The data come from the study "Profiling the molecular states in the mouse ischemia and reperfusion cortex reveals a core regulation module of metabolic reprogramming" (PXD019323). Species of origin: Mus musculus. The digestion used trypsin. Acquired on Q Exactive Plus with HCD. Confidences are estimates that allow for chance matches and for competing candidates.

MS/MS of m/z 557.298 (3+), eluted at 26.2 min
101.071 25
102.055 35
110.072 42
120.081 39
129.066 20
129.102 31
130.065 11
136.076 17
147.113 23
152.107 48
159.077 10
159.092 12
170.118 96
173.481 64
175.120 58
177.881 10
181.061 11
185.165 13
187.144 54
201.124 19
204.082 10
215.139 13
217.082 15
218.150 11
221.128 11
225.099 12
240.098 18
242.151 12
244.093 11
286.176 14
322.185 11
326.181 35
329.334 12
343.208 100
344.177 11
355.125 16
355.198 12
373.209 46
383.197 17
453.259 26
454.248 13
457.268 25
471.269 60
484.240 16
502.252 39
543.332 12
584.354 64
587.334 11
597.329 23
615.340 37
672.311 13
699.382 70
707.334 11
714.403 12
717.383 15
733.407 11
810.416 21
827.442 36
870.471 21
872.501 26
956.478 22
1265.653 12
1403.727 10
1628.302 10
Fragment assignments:
m/z 343.208: y3
m/z 699.382: y6
m/z 584.354: y5
m/z 471.269: y4
m/z 175.120: y1
m/z 373.209: b3
m/z 502.252: b4
m/z 615.340: b5
m/z 827.442: y7
m/z 326.181: y3-NH3
m/z 102.055: imm(E)
m/z 453.259: y4-H2O
m/z 457.268: K[hydroxyisobutyryl]EL internal
m/z 101.071: imm(Q)
m/z 597.329: b5-H2O
m/z 956.478: y8
m/z 810.416: y7-NH3
m/z 484.240: b4-H2O
m/z 286.176: AK[hydroxyisobutyryl] internal
m/z 454.248: y4-NH3
m/z 242.151: IQ internal
m/z 355.198: b3-H2O
m/z 714.403: b6
m/z 244.093: QD internal
m/z 159.077: b2
ID: SAK[hydroxyisobutyryl]ELVEQDIQPAR
Posterior probability: 0.90
Runners-up: none in contention
Mods: hydroxyisobutyrylation on K3
Chemical formula: C71H120N20O26
Explained intensity: 50%